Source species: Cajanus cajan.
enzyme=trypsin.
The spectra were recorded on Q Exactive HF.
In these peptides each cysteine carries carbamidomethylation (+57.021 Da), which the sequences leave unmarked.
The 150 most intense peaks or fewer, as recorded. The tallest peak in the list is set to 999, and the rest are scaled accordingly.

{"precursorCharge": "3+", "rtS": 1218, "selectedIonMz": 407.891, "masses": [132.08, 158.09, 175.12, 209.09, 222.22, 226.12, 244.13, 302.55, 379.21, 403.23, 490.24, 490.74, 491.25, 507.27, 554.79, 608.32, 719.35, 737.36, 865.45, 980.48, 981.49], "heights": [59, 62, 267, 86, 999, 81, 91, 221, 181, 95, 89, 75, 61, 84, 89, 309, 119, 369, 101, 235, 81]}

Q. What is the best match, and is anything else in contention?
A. {"LKDKETQGFR": "almost certain, 99%"}

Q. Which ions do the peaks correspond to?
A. 175.12 is y1 | 379.21 is y3 | 507.27 is y4 | 608.32 is y5 | 737.36 is y6 | 865.45 is y7 | 980.48 is y8 | 554.79 is y9 2+ | 158.09 is y1-NH3 | 490.24 is y4-NH3 | 719.35 is y6-H2O | 244.13 is int KD | 491.25 is y4-NH3 M+1 | 981.49 is y8 M+1

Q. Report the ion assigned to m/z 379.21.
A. The ion y3 gives the peak at m/z 379.21; it corresponds to the last 3 residues (GFR), charge 1+.